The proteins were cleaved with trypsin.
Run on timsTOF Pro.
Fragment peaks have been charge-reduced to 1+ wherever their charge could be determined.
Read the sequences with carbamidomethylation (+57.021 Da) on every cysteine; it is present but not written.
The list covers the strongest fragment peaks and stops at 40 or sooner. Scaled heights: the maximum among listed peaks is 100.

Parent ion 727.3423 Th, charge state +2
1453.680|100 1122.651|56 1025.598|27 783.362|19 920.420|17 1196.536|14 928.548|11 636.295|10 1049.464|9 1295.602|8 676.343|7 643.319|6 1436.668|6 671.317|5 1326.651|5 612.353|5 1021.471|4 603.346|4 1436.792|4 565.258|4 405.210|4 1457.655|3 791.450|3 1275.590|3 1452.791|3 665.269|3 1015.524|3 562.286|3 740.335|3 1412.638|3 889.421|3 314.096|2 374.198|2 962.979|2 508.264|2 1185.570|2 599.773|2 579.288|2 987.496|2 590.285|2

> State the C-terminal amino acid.
Arginine, symbol R.

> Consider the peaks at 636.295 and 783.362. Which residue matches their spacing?
Gap of 147.067 observed, consistent with residue mass 147.068 for phenylalanine (F).

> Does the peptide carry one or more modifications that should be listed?
No reportable modification.

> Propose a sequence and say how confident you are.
{"SAVFEHFAMMQR": "near certain"}

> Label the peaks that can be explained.
405.21 = b4; 565.26 = y4; 636.30 = y5; 643.32 = a6; 671.32 = b6; 783.36 = y6; 889.42 = b8; 920.42 = y7; 1049.46 = y8; 1196.54 = y9; 1295.60 = y10

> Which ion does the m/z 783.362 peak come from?
The ion y6 gives the peak at m/z 783.362; it corresponds to the last 6 residues (FAMMQR), charge 1+.

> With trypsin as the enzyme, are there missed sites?
No missed cleavages.